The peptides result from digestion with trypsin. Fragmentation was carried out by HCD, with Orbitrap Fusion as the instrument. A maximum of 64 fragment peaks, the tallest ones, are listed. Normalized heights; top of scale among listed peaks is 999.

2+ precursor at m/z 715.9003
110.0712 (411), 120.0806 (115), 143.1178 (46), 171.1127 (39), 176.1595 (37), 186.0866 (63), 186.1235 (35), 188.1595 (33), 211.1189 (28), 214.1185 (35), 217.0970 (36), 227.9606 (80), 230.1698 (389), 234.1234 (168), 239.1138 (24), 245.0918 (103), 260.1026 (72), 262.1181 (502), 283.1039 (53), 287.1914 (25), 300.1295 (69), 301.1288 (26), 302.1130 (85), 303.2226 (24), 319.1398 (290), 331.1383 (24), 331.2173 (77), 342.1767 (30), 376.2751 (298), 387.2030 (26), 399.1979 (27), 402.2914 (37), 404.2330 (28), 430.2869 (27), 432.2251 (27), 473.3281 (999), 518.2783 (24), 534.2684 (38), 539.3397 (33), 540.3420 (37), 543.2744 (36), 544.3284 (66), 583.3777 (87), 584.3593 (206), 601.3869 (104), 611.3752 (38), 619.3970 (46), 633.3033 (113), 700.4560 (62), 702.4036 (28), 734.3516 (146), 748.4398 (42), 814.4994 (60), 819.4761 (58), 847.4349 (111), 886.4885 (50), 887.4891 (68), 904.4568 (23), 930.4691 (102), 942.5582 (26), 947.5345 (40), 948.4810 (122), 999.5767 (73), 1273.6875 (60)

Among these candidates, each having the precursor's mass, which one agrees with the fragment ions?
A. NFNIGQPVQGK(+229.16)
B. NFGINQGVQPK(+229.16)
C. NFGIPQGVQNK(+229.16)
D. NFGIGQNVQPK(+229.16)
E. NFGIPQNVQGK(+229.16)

Answer: D
The counts of b and y ions that match are 3 for A, 8 for B, 5 for C, 10 for D and 5 for E.

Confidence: 99%
Fragment matches: 376.28 is y1 +K(+229.16); 473.33 is y2 +P; 601.39 is y3 +Q; 700.46 is y4 +V; 814.50 is y5 +N; 942.56 is y6 +Q; 999.58 is y7 +G; 262.12 is b2 +NF; 319.14 is b3 +G; 432.23 is b4 +I; 583.38 is y3-H2O; 584.36 is y3-NH3; 245.09 is b2-NH3; 301.13 is b3-H2O; 302.11 is b3-NH3; 234.12 is a2; 143.12 is int. GI-CO; 171.11 is int. GI; 186.09 is int. GQ; 186.12 is int. NV-CO; 214.12 is int. NV; 300.13 is int. GQN; 342.18 is int. QNV; 399.20 is int. GQNV; 120.08 is Imm-F; 230.17 is tag ion